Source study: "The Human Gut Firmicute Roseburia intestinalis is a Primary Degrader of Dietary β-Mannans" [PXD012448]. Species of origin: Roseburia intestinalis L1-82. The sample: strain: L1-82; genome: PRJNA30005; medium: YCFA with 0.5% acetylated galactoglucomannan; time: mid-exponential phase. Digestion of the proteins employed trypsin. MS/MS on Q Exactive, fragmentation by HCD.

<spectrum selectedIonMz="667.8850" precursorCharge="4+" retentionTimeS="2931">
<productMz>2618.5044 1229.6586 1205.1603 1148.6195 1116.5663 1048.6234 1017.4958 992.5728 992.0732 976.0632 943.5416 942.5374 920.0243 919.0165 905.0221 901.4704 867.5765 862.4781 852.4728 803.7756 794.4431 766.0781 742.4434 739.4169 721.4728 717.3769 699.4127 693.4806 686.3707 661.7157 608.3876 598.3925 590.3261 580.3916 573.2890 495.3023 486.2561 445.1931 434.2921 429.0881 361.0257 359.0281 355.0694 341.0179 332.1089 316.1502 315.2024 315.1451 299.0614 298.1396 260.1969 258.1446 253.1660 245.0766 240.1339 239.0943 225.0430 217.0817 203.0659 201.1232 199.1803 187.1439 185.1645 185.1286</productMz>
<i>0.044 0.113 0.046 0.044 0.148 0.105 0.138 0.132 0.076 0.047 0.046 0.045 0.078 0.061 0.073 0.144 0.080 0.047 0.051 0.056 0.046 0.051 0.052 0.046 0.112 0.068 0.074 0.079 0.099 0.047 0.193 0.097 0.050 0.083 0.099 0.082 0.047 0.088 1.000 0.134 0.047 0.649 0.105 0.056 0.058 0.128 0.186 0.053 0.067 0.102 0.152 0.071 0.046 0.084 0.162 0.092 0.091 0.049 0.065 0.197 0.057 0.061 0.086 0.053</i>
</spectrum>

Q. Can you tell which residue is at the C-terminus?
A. Residue: lysine (K).

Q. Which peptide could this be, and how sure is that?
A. LSDEKLVEIIRENFDLRPAGIIK
Chance of being right: 0.99

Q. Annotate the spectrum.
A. y3++ = 187.1439, b2 = 201.1232, int(SD) = 203.0659, int(DE-CO) = 217.0817, int(EK-H2O) = 240.1339, int(DE) = 245.0766, int(EK) = 258.1446, y2 = 260.1969, b3-H2O = 298.1396, b3 = 316.1502, int(SDE) = 332.1089, y8++ = 434.2921, b4 = 445.1931, int(DEKL) = 486.2561, b5 = 573.2890, y6 = 598.3925, y17+++ = 661.7157, b6 = 686.3707, y18+++ = 699.4127, b20+++ = 766.0781, b21+++ = 803.7756, y22+++ = 852.4728, y8 = 867.5765, b15++ = 901.4704, y16++ = 942.5374, y17++ = 992.0732, y17++ M+1 = 992.5728, y18++ = 1048.6234, b20++ = 1148.6195, b21++ = 1205.1603

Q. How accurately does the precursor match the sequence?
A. Error in ppm: +5.6 (calculated m/z 667.8813).